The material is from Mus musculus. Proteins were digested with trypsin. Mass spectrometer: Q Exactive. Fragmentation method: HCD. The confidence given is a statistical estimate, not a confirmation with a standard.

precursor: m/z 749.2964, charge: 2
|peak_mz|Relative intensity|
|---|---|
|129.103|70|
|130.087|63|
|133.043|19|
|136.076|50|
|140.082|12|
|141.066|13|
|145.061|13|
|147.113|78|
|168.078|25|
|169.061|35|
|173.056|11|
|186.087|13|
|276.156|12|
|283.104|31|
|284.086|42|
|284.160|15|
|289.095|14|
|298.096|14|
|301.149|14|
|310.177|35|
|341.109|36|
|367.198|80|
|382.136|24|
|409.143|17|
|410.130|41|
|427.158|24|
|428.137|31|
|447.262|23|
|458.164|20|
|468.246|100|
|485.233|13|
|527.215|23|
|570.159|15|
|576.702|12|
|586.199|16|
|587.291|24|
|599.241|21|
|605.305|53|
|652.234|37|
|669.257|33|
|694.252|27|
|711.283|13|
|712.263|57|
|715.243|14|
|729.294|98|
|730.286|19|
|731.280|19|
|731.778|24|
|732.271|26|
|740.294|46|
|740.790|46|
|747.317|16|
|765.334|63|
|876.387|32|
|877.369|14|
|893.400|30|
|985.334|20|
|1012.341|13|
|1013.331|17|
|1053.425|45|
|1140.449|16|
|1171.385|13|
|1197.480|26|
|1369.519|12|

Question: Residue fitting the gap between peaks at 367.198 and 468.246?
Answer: Between the peaks lies a gap of 101.048, matching threonine (T), for which the residue mass is 101.048.

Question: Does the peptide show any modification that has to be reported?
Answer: Yes, the peptide bears carbamidomethylation on C6 and carbamidomethylation on C8.

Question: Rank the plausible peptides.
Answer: QGDGSC[Carbamidomethyl]QC[Carbamidomethyl]HTGYK, probability 99%

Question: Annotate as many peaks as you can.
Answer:
* 147.11 = y1
* 310.18 = y2
* 367.20 = y3
* 468.25 = y4
* 605.31 = y5
* 765.33 = y6
* 893.40 = y7
* 1053.43 = y8
* 527.22 = y8(2+)
* 1140.45 = y9
* 1197.48 = y10
* 599.24 = y10(2+)
* 1369.52 = y12
* 186.09 = b2
* 129.10 = y1-H2O
* 130.09 = y1-NH3
* 587.29 = y5-H2O
* 747.32 = y6-H2O
* 168.08 = b2-H2O
* 169.06 = b2-NH3
* 283.10 = b3-H2O
* 284.09 = b3-NH3
* 341.11 = b4-NH3
* 427.16 = b5-H2O
* 428.14 = b5-NH3
* 715.24 = b7-H2O
* 1012.34 = b9-H2O
* 1013.33 = b9-NH3
* 1171.39 = b11-NH3
* 586.20 = b11-NH3(2+)
* 740.29 = prec-H2O(2+)
* 740.79 = prec-NH3(2+)
* 145.06 = int(GS)
* 173.06 = int(GD)
* 289.10 = int(C[Carbamidomethyl]Q)
* 298.10 = int(C[Carbamidomethyl]H)
* 133.04 = immonium C(cam)
* 136.08 = immonium Y